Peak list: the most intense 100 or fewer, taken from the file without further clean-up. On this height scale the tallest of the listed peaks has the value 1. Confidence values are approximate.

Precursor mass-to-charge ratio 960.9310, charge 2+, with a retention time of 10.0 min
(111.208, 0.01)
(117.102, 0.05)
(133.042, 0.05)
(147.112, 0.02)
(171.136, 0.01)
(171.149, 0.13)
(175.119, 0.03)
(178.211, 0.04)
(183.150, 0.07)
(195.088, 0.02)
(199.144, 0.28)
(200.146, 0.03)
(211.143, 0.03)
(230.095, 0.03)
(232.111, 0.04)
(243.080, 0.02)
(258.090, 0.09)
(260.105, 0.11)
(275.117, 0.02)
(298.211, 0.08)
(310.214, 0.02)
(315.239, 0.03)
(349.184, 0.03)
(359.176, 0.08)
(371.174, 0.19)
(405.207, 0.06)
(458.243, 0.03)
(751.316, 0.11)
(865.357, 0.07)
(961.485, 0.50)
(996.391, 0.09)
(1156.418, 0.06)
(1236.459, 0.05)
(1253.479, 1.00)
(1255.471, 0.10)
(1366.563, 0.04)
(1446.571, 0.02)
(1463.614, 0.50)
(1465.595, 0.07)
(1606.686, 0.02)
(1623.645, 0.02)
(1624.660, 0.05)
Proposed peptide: VVVC[+57.0215]PLPC[+57.0215]MNGGQC[+57.0215]SSR (0.99)
Formula: C76H129N25O25S4; Calculated mass: 1919.8474 Da; Precursor error: +0.0 ppm; Share of listed intensity explained: 75%; Backbone bonds with an ion: 11 of 16; Observed mass: 1919.847 Da; Order not shown by the fragments: G11-C14
Annotation: 175.119 y1 | 349.184 y3 | 751.316 y7 | 865.357 y8 | 996.391 y9 | 1156.418 y10 | 1253.479 y11 | 1366.563 y12 | 1463.614 y13 | 1623.645 y14 | 199.144 b2 | 298.211 b3 | 458.243 b4 | 1236.459 y11-NH3 | 171.149 a2 | 183.150 internal-PL-CO | 211.143 internal-PL | 230.095 internal-C[+57.0215]P-CO | 232.111 internal-VC[+57.0215]-CO | 258.090 internal-C[+57.0215]P | 260.105 internal-VC[+57.0215] | 359.176 internal-VVC[+57.0215] | 371.174 internal-C[+57.0215]PL | 133.042 imm. C(cam) | 200.146 b2 iso1

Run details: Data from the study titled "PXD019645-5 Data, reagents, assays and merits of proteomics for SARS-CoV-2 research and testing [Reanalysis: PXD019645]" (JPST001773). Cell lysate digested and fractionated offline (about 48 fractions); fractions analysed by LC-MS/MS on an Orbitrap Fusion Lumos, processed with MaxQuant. Proteolytic enzyme: trypsin. Recorded on Orbitrap Fusion Lumos.